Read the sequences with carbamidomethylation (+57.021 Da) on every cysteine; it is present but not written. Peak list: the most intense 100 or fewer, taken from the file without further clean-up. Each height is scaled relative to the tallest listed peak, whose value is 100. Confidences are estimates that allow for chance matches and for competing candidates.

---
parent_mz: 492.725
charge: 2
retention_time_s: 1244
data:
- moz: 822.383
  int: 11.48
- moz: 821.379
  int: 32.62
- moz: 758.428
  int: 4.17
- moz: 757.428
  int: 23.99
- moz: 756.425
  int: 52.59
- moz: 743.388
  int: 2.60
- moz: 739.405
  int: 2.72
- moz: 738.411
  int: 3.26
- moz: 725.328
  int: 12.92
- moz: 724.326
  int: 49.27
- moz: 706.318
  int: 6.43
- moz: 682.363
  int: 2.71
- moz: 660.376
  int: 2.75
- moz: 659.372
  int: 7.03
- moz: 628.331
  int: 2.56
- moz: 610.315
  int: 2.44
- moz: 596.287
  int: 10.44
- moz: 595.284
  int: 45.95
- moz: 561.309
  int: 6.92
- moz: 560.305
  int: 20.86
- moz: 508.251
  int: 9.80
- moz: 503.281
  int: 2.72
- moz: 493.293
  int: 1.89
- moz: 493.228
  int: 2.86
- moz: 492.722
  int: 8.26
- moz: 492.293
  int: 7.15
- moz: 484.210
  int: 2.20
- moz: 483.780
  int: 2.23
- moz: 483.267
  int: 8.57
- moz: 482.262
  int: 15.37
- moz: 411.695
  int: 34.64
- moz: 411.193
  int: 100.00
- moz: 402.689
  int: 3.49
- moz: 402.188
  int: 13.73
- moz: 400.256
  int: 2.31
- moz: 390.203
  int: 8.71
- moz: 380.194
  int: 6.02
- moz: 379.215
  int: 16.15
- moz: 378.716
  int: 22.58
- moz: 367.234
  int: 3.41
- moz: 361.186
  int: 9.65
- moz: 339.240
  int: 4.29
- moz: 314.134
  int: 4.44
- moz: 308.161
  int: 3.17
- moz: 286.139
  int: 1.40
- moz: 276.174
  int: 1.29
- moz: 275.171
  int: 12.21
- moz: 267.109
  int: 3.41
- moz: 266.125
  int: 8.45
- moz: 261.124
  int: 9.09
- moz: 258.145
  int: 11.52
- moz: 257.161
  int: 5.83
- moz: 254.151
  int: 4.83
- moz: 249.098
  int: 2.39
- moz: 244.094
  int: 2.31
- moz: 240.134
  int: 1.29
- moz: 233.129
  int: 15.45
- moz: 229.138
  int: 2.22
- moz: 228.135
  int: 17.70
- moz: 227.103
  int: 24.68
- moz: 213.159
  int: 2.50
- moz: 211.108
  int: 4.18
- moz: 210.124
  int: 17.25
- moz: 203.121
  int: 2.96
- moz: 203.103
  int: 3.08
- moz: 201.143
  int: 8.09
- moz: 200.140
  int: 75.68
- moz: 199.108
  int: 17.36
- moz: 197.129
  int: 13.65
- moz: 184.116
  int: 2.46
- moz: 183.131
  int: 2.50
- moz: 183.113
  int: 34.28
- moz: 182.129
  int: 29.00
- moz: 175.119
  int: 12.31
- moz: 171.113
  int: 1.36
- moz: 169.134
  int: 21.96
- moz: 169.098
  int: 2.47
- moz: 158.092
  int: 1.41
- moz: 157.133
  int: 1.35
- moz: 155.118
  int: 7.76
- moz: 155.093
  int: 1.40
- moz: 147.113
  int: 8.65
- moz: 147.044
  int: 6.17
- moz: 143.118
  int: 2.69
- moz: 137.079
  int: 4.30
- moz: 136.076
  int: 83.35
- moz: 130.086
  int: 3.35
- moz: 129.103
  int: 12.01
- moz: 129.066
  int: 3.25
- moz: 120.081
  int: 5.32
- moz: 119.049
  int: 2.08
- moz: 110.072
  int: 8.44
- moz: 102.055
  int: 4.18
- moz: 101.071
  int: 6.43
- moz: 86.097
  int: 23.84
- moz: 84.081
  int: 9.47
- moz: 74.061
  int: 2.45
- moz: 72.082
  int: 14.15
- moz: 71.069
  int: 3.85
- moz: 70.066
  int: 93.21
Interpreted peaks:
  70.066 immonium P
  71.069 immonium P 13C
  102.055 immonium E
  120.081 immonium F
  136.076 immonium Y
  137.079 immonium Y 13C
  158.092 y1-NH3
  175.119 y1
  199.108 int(PE-CO)
  227.103 int(PE)
  233.129 a2
  261.124 b2
  314.134 int(PES)
  361.186 y3
  402.188 y7-H2O++
  402.689 y7-H2O++ 13C
  411.193 y7++
  411.695 y7++ 13C
  484.210 p-NH3++
  492.722 p++
  493.228 p++ 13C
  508.251 y4
  595.284 y5
  596.287 y5 13C
  706.318 y6-H2O
  724.326 y6
  725.328 y6 13C
  821.379 y7
  822.383 y7 13C
Best match: YPESFGER
Est. probability: 0.99
Also possible: none
Bonds covered: 6 of 7
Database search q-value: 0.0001
Stretches of unproven order: G6-E7

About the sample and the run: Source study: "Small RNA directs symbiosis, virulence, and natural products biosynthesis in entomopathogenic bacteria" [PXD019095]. In terms of species, the sample is from Photorhabdus laumondii. The study examines how the Hfq-dependent small RNA ArcZ controls specialized metabolite production in entomopathogenic bacteria by base-pairing with the mRNA of the repressor HexA. Label-free proteomics of bacterial cell pellets was used alongside transcriptomics to describe the regulon. The protease here was trypsin. Which instrument? Q Exactive.